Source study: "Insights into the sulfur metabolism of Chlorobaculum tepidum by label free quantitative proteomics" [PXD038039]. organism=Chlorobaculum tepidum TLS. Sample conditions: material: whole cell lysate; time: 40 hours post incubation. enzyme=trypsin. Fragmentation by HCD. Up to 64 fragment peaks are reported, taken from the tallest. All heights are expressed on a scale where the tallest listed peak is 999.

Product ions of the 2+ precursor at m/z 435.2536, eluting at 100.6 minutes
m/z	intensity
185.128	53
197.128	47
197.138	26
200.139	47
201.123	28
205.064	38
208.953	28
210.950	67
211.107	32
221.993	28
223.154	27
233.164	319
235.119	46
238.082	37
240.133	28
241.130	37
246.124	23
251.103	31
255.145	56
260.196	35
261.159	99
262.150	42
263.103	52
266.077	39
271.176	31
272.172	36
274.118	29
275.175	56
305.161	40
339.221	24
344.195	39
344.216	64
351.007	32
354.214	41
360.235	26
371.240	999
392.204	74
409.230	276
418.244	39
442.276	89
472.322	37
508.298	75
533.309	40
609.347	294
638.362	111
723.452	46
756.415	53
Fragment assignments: 409.230 -> y3 +PHR, 508.298 -> y4 +V, 609.347 -> y5 +T, 756.415 -> y6 +F, 261.159 -> b2 +LF, 392.204 -> y3-NH3, 344.195 -> b3-H2O, 233.164 -> a2
Sequences that fit:
#1 LFTVPHR 95%
Molecular formula: C41H64N12O9
Mass error: +0.8 ppm
Matched intensity: 32%
Bond coverage: 4 of 6
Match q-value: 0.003
Source protein: Molybdenum ABC transporter, periplasmic molybdenum-binding protein (modA-2, Q8KC81)
Order not shown by the fragments: P5-R7